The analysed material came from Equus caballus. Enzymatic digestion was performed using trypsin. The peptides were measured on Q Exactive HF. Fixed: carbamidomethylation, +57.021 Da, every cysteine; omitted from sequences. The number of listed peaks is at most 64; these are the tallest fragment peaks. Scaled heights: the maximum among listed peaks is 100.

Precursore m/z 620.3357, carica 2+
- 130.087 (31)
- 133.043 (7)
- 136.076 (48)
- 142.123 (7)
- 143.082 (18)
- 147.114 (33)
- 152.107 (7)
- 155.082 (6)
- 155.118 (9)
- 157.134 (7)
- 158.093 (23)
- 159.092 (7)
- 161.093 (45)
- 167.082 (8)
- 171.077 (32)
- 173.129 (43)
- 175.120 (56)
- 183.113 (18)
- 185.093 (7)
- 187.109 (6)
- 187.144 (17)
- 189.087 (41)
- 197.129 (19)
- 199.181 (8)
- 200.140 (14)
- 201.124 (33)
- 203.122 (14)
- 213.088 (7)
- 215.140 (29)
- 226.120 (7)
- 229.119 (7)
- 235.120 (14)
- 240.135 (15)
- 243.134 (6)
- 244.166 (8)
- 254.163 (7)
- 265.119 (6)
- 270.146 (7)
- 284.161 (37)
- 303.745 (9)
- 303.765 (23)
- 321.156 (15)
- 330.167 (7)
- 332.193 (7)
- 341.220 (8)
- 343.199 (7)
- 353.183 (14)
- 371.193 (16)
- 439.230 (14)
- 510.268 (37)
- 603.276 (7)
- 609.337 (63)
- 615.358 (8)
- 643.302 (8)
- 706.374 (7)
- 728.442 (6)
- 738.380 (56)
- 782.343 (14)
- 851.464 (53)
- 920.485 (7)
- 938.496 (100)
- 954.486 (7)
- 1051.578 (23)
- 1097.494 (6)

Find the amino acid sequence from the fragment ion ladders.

The precursor at m/z 620.3357 with charge 2+ has a neutral mass of 1238.657 Da.

y ladder from the C-terminus, baseline water + proton = 19.018:
y1 175.120: +156.102 = R
y3 439.230: +264.110 = a mass that would fit T + Y
y4 510.268: +71.038 = A
y5 609.337: +99.069 = V
y6 738.380: +129.043 = E
y7 851.464: +113.084 = L/I
y8 938.496: +87.032 = S
y9 1051.578: +113.082 = L/I
From the end of the y ladder to the whole peptide (MH+): 188.09 = a mass that would fit S + T

Together the steps give [188.09 Da]LSLEVA[264.110 Da]R, with each open stretch written as its mass. Leu and Ile weigh the same, so both are written L.

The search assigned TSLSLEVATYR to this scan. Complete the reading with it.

TS accounts for the 188.09 gap (calc. 188.080).
TY accounts for the 264.110 gap (calc. 264.111).
Total: 1238.651 Da calculated, 1238.657 Da from the precursor.

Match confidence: almost certain
Labelled peaks: [(175.120, "y1"), (439.230, "y3"), (510.268, "y4"), (609.337, "y5"), (738.380, "y6"), (851.464, "y7"), (938.496, "y8"), (1051.578, "y9"), (189.087, "b2"), (158.093, "y1-NH3"), (321.156, "y2-NH3"), (920.485, "y8-H2O"), (171.077, "b2-H2O"), (284.161, "b3-H2O"), (371.193, "b4-H2O"), (161.093, "a2"), (173.129, "SL-CO internal"), (183.113, "SL-H2O internal"), (201.124, "SL internal"), (215.140, "LE-CO internal"), (229.119, "EV internal"), (243.134, "LE internal"), (265.119, "TY internal"), (330.167, "SLE internal"), (136.076, "Imm-Y")]